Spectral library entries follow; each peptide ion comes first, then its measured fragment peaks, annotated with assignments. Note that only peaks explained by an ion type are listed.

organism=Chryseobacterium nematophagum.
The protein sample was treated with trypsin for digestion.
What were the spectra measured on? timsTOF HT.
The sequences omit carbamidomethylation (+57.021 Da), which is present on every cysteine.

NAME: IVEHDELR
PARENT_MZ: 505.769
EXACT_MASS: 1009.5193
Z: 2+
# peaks
{267.110, 31} "internal EH"
{288.203, 68} "y2"
{382.138, 55} "internal EHD"
{399.688, 44} "y6++"
{417.248, 122} "y3"
{481.208, 42} "internal VEHD"
{515.256, 26} "y4-NH3"
{532.275, 403} "y4"
{594.295, 30} "b5"
{669.331, 693} "y5"
{695.336, 51} "a6"
{723.337, 34} "b6"
{780.360, 306} "y6-H2O"
{781.347, 43} "y6-NH3"
{798.375, 1000} "y6"
{897.448, 404} "y7"
P(correct): 0.99

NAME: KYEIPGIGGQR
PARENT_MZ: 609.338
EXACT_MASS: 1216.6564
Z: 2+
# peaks
{274.152, 29} "b2-H2O"
{275.139, 15} "b2-NH3"
{292.167, 33} "b2"
{403.199, 19} "b3-H2O"
{406.202, 20} "internal YEI"
{421.210, 77} "b3"
{506.299, 74} "a4"
{516.280, 17} "b4-H2O"
{534.296, 108} "b4"
{587.323, 28} "y6"
{600.823, 29} "p-NH3++"
{667.359, 53} "y7-NH3"
{684.381, 1000} "y7"
{797.466, 186} "y8"
{926.509, 226} "y9"
{1089.571, 192} "y10"
{1217.668, 579} "p"
P(correct): 0.99